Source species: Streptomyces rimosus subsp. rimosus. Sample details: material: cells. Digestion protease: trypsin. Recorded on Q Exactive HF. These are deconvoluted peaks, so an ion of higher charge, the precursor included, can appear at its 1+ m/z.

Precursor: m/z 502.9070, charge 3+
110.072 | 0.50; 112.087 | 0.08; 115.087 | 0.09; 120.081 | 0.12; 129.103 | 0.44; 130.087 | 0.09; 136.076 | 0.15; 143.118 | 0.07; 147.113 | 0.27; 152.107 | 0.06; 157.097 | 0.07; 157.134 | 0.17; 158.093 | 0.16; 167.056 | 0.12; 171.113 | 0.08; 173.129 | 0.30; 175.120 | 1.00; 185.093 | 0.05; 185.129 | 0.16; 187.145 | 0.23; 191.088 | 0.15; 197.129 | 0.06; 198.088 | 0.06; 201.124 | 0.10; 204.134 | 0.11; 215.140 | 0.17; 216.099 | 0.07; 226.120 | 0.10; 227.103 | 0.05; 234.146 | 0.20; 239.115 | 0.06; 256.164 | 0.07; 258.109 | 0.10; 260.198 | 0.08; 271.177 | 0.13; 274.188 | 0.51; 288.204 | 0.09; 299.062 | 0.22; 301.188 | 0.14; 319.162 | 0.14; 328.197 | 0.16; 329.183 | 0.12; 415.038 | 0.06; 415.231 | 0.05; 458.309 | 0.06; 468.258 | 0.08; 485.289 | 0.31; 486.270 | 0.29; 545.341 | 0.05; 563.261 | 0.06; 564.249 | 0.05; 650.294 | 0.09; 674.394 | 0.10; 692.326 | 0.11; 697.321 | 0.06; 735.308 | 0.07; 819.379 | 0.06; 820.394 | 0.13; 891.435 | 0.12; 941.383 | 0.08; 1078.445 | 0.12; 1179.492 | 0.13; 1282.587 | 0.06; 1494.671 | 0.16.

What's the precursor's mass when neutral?
It is 1505.699 Da, since (m/z − 1.00728) × 3 gives that value.

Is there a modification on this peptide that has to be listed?
No, nothing to report.

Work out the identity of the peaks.
y1 147.113 | y2 234.146 | y9 941.383 | y10 1078.445 | y11 1179.492 | y13^2+ 697.321 | b2 215.140 | y1-H2O 129.103 | y1-NH3 130.087 | b2-H2O 197.129 | a2 187.145 | immonium H 110.072 | immonium F 120.081

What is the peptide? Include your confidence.
LTITHDGFDSADSK
Estimated confidence: 99%
Next best: -

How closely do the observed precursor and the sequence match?
Error in ppm: -0.4 (calculated m/z 502.9072).

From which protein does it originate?
DNA-binding transcriptional repressor ArsR (SRIMR7_07340, A0ABY3YX26), residues 225 to 238.